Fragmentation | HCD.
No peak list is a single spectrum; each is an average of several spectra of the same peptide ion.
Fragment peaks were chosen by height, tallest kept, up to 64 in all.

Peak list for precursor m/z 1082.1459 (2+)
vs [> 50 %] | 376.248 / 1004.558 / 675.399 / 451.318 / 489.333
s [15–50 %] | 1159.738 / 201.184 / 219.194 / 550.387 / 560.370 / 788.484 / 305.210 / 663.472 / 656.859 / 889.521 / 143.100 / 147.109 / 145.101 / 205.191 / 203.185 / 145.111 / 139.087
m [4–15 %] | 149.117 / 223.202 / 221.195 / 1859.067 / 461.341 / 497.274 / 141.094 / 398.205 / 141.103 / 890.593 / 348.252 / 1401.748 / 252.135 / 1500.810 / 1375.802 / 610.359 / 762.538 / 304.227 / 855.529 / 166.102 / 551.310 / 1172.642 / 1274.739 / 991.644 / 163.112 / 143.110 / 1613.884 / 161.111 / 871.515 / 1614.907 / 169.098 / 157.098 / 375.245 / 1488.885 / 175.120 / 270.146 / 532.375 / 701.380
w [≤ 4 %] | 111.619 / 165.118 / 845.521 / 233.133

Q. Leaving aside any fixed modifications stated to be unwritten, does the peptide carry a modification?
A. Yes, the peptide carries an iTRAQ 8-plex tag on the N-terminus and an iTRAQ 8-plex tag on K16.

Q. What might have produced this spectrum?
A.
1. (itraq8)-ALADITDPATGAVIVK(itraq8) (0.99)

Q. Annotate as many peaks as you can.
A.
141.103,internal PA-CO
169.098,internal PA
252.135,internal PAT-H2O
270.146,internal PAT
305.210,intact tag
348.252,a1
376.248,b1
398.205,internal PATGA
451.318,y1
461.341,a2
489.333,b2
497.274,internal PATGAV
532.375,a3
550.387,y2
560.370,b3
663.472,y3
675.399,b4
762.538,y4
788.484,b5
871.515,b6-H2O
889.521,b6
890.593,y6
991.644,y7
1004.558,b7
1159.738,y9
1172.642,b9
1274.739,y10
1375.802,y11
1401.748,b12
1488.885,y12
1500.810,b13
1613.884,b14
1614.907,b14 13C

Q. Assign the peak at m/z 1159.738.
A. Peak m/z 1159.738 -> y9: the last 9 residues (PATGAVIVK), charge 1+.

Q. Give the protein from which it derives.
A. Formate dehydrogenase-O major subunit (fdoG, P32176), residues 701 to 716.

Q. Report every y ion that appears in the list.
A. y1, y2, y3, y4, y6, y7, y9, y10, y11 and y12.

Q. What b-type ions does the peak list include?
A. b1, b2, b3, b4, b5, b6, b7, b9, b12, b13 and b14.